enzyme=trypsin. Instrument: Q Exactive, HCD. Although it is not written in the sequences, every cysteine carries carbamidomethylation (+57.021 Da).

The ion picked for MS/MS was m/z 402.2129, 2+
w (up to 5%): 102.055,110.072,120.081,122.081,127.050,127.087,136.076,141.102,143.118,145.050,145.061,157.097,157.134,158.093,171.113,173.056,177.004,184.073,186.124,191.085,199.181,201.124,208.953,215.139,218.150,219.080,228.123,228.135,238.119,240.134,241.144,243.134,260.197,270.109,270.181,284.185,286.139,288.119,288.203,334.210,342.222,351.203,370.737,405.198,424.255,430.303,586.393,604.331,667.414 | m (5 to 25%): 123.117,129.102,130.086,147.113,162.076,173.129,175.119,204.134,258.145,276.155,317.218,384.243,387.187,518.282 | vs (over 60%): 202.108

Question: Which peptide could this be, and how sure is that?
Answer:
  DGLIEEK [0.99]

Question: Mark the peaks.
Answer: 102.055 immonium E; 129.102 y1-H2O; 130.086 y1-NH3; 145.061 a2; 147.113 y1; 173.056 b2; 258.145 a3; 276.155 y2; 286.139 b3; 387.187 y3-H2O; 405.198 y3; 518.282 y4

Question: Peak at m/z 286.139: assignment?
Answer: The signal at m/z 286.139 is annotated b3: the first 3 residues (DGL), charge 1+.

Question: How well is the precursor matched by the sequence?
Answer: The calculated m/z equals 402.2109; accordingly, the error equals +5.0 ppm.

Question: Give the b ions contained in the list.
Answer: b2 and b3.